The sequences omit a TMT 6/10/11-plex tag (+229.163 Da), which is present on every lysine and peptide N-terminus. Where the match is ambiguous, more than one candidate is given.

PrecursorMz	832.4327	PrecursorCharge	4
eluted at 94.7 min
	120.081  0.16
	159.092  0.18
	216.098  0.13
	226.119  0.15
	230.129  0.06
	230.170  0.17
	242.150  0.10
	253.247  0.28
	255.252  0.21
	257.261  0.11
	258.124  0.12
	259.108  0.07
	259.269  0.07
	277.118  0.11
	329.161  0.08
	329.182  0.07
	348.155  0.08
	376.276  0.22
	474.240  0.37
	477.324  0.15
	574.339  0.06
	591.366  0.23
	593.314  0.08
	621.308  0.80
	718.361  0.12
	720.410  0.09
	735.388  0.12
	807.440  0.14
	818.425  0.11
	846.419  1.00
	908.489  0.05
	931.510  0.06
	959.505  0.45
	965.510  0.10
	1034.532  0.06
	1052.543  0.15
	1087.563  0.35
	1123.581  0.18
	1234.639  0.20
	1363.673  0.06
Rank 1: EDFPQLQFEAAWALTNIASGTSENTK
Estimated probability: 99%
Elemental formula: C143[13C]8H230N34[15N]2O48; Intensity explained: 89%; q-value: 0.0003; Neutral mass: 3325.702 Da; Stretches of unproven order: E1-D2, A10-I17
Ions assigned: 120.08 = Imm-F; 159.09 = Imm-W; 216.10 = internal TN; 226.12 = internal PQ; 230.13 = internal AW-CO; 230.17 = whole tag; 242.15 = internal QL; 258.12 = internal AW; 259.11 = internal FE-H2O; 277.12 = internal FE; 329.16 = internal AAW; 329.18 = internal LTN; 348.16 = internal FEA; 376.28 = y1; 474.24 = b2; 477.32 = y2; 574.34 = y3-NH3; 591.37 = y3; 593.31 = a3; 621.31 = b3; 718.36 = b4; 720.41 = y4; 807.44 = y5; 818.43 = a5; 846.42 = b5; 908.49 = y6; 931.51 = a6; 959.51 = b6; 965.51 = y7; 1034.53 = y8-H2O; 1052.54 = y8; 1087.56 = b7; 1123.58 = y9; 1234.64 = b8; 1363.67 = b9

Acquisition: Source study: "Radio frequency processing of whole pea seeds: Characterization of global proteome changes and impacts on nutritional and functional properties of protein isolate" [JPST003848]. The sample derives from Lathyrus oleraceus subsp. oleraceus. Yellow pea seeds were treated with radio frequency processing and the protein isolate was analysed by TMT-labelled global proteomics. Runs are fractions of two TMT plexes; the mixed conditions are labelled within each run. The sample was digested using trypsin. Instrument = Q Exactive.